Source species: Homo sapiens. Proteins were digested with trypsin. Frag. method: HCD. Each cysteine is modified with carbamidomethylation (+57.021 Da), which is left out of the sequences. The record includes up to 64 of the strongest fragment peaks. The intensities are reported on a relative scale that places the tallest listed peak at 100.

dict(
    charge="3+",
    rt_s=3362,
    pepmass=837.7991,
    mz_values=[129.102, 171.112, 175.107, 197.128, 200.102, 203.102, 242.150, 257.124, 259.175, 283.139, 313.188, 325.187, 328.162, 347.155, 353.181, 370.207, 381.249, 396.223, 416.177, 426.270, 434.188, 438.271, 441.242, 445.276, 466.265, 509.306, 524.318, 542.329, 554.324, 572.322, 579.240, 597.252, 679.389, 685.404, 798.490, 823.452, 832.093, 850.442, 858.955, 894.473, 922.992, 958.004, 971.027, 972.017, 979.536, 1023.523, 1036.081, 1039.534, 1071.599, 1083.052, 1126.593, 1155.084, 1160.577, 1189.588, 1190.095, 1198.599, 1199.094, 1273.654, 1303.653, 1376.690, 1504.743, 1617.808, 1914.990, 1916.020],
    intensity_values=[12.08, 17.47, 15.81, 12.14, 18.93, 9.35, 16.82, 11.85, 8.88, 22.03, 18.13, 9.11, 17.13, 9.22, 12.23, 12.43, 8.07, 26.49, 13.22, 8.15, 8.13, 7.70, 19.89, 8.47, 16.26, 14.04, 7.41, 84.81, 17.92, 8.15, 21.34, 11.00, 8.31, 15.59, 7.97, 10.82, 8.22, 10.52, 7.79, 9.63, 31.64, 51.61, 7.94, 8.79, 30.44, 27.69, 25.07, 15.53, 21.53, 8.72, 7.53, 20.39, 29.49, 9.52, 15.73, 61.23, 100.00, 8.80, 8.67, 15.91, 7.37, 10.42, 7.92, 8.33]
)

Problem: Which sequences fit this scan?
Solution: LGAQALLGAAKMLLHSEQHPGQLK
Conf.: 0.99

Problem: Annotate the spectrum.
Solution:
ion	m/z
y4	445.276
y5	542.329
y6	679.389
y9	1023.523
y10	1160.577
y11	1273.654
y14++	823.452
y15++	858.955
y16++	894.473
y17++	922.992
y18++	979.536
y19++	1036.081
y20++	1071.599
b2	171.112
b3	242.150
b4	370.207
b5	441.242
b6	554.324
b22++	1126.593
y1-H2O	129.102
y15-NH3++	850.442
y18-NH3++	971.027
b4-NH3	353.181
internal-GAA	200.102
internal-GAQ	257.124
internal-PGQ	283.139
internal-QAL	313.188
internal-GAQA	328.162
internal-PGQL	396.223
internal-QALL	426.270

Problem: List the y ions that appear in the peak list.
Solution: y4, y5, y6, y9, y10, y11, y14, y15, y16, y17, y18, y19 and y20.

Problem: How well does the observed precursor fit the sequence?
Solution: The deviation from the calculated m/z of 837.8003 is -1.5 ppm.

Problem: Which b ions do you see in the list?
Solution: b2, b3, b4, b5, b6 and b22.